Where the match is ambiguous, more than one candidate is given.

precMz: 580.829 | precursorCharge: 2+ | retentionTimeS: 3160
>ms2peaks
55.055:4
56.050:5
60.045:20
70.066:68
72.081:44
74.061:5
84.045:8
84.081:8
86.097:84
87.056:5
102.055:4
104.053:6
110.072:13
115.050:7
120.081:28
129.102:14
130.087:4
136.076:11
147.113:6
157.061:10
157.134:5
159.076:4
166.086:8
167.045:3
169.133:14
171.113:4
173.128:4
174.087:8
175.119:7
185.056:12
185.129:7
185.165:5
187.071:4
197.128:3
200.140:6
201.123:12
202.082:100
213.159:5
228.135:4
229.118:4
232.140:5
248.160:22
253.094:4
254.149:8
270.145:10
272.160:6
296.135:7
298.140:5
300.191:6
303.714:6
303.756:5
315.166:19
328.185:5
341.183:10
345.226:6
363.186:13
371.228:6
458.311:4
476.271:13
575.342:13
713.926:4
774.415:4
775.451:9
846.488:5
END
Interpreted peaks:
147.113 → y1 +K
248.160 → y2 +T
363.186 → y3 +D
476.271 → y4 +L
575.342 → y5 +V
775.451 → y7 +SI
846.488 → y8 +A
202.082 → b2 +SN
315.166 → b3 +L
129.102 → y1-H2O
130.087 → y1-NH3
185.056 → b2-NH3
298.140 → b3-NH3
60.045 → a1
174.087 → a2
157.134 → internal LA-CO
159.076 → internal AS
173.128 → internal SI-CO
185.129 → internal LA
185.165 → internal IV-CO
200.140 → internal NL-CO
201.123 → internal SI
213.159 → internal IV
228.135 → internal NL
229.118 → internal LD
254.149 → internal LAS-H2O
272.160 → internal LAS
300.191 → internal SIV
328.185 → internal VLD
371.228 → internal ASIV
72.081 → Imm-V
74.061 → Imm-T
84.081 → Imm-K-NH3
86.097 → Imm-L/I
87.056 → Imm-N
First choice: SNLASIVLDTK
Confidence: 99%
Mods: none | Elemental formula: C50H89N13O18 | Monoisotopic mass: 1159.6449 Da | Bonds covered: 8 of 10 | Neutral mass: 1159.643 Da

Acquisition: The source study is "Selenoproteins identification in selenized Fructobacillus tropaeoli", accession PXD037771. Derived from Fructobacillus tropaeoli. Recorded for this sample: strain: CRL 2034; material: cell-free extract; medium: MRSf; time: 24 h growth; extract: size-exclusion chromatography selenium peak fraction, trypsin digest. Digestion was done with trypsin. Acquired on Q Exactive HF with HCD.